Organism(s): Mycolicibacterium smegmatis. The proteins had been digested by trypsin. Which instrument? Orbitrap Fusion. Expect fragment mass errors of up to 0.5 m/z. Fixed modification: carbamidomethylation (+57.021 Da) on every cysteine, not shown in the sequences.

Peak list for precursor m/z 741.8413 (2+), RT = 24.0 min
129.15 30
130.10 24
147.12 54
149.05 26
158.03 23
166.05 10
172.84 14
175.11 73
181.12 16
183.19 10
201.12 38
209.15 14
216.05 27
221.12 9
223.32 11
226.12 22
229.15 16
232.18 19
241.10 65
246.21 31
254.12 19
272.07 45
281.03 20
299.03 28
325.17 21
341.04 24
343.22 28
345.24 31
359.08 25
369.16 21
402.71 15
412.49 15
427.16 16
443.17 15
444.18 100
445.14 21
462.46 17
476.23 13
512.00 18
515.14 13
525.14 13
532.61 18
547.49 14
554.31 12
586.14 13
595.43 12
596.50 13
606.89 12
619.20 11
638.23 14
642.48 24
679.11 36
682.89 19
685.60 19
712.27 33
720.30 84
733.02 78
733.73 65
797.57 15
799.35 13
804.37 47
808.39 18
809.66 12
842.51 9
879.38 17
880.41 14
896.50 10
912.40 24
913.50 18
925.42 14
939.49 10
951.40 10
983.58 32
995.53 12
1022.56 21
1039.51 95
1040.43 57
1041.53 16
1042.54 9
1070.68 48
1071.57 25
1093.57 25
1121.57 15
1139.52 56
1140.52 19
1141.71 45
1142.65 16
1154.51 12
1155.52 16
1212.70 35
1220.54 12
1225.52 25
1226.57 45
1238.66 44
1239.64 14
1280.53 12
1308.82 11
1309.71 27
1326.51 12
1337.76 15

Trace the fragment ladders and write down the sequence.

Precursor m/z = 741.8413, charge = 2+, neutral mass = 1481.668 Da.

y fragments, read from the C-terminus, starting with one water and one proton (19.018):
y1 175.11: +156.09 = R
y2 246.21: +71.10 = A
y ion 808.39: +562.18 = a stretch that the mass alone does not identify
y ion 879.38: +70.99 = A
y ion 1039.51: +160.13 = C(+57.02)
y ion 1154.51: +115.00 = D
y ion 1225.52: +71.01 = A
Between the last y ion and the whole peptide (MH+): 257.16 = maybe A + W, or C(+57.02) + P, or E + K/Q, or R + T; order not shown

b ions in order from the N-terminus, measured from a proton (1.007):
b ion 444.18: +443.17 = a stretch that the mass alone does not identify
b ion 804.37: +360.19 = a stretch that the mass alone does not identify
b ion 951.40: +147.03 = F
b ion 1093.57: +142.17 = maybe A + A

Across the two ladders, b 804.37 to the complement of y 808.39: 129.08 = E
Across the two ladders, b 1093.57 to the complement of y 246.21: 143.90 = maybe G + S; order not shown

Together the steps give [257.16 Da]ADCAEF[142.17 Da][143.90 Da]AR, with each open stretch written as its mass.

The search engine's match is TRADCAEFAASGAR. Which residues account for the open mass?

257.16 = TR (calculated 257.149)
142.17 = AA (calculated 142.074)
143.90 = SG (calculated 144.053)
Total: 1481.668 Da calculated, 1481.668 Da from the precursor.

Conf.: 99%
Labelled peaks: y1 +R = 175.11 | y2 +A = 246.21 | y8 = 808.39 | y9 +A = 879.38 | y10 +C = 1039.51 | y11 +D = 1154.51 | y12 +A = 1225.52 | b4 = 444.18 | b7 +CAE = 804.37 | b8 +F = 951.40 | b10 +AA = 1093.57 | y2-NH3 = 229.15 | b2-NH3 = 241.10 | b4-NH3 = 427.16 | b12-NH3 = 1220.54 | precursor-H2O++ = 733.02 | b4 M+1 = 445.14 | y10 M+1 = 1040.43